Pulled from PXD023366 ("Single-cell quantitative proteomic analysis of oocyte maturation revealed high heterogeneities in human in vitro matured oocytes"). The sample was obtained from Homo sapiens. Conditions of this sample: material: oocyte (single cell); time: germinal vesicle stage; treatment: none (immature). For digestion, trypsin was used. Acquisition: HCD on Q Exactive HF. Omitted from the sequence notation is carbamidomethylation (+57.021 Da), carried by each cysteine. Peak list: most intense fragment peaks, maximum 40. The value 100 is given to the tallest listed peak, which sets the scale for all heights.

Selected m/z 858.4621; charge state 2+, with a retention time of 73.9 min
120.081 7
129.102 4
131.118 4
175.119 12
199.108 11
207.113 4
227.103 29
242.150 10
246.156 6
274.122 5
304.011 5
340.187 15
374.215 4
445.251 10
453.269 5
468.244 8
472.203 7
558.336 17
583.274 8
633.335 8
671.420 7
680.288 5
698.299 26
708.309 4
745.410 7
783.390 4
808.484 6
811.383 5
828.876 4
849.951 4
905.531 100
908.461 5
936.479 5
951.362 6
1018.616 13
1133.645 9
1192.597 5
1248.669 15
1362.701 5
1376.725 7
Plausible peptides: {"PELQDDIPHILAQAR": "secure"}
PTMs: none | Precursor error: +5.5 ppm | Explained intensity: 83% | Cleavages seen: 13 of 14 | Organism: Homo sapiens | Specificity: one end was not made by the enzyme | Residues whose order the peaks leave open: P1-E2
Peaks accounted for:
y(1) 175.119
a(2) 199.108
b(2) 227.103
internal LQ 242.150
y(2) 246.156
b(3) 340.187
y(3) 374.215
y(4) 445.251
y(8)^2 453.269
b(4) 468.244
internal LQDD 472.203
y(5) 558.336
b(5) 583.274
y(6) 671.420
b(6)-18 680.288
b(6) 698.299
y(13)^2 745.410
a(7) 783.390
y(7) 808.484
b(7) 811.383
precursor-17^2 849.951
y(8) 905.531
y(9) 1018.616
y(10) 1133.645
y(11) 1248.669
y(12) 1376.725